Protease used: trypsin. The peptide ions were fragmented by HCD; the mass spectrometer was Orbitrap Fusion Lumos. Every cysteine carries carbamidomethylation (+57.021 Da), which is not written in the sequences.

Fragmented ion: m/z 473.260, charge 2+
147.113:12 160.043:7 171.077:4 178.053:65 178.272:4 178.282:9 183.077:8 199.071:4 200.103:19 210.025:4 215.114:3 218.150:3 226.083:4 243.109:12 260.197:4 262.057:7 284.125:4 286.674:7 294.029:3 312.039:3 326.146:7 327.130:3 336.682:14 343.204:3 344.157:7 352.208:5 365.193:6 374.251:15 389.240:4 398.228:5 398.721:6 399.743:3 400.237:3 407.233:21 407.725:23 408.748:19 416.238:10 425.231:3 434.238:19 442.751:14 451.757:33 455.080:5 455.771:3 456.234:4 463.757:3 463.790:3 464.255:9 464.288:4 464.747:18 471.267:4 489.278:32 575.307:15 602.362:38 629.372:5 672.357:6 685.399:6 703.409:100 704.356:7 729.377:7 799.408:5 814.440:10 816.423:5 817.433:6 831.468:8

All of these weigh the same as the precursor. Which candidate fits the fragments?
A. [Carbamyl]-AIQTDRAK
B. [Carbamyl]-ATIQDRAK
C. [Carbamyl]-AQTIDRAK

Pick C, [Carbamyl]-AQTIDRAK.

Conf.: fairly confident, 85%
Interpreted peaks:
- y_1, 147.113
- y_2, 218.150
- y_3, 374.251
- y_4, 489.278
- y_5, 602.362
- y_6, 703.409
- y_6(2+), 352.208
- y_7, 831.468
- y_7(2+), 416.238
- b_2, 243.109
- b_3, 344.157
- b_7, 799.408
- y_4-18, 471.267
- y_6-18, 685.399
- y_6-18(2+), 343.204
- y_7-17, 814.440
- y_7-18(2+), 407.233
- y_7-17(2+), 407.725
- b_2-17, 226.083
- b_3-18, 326.146
- b_3-17, 327.130
- a_2, 215.114
- precursor-18(2+), 464.255
- precursor-17(2+), 464.747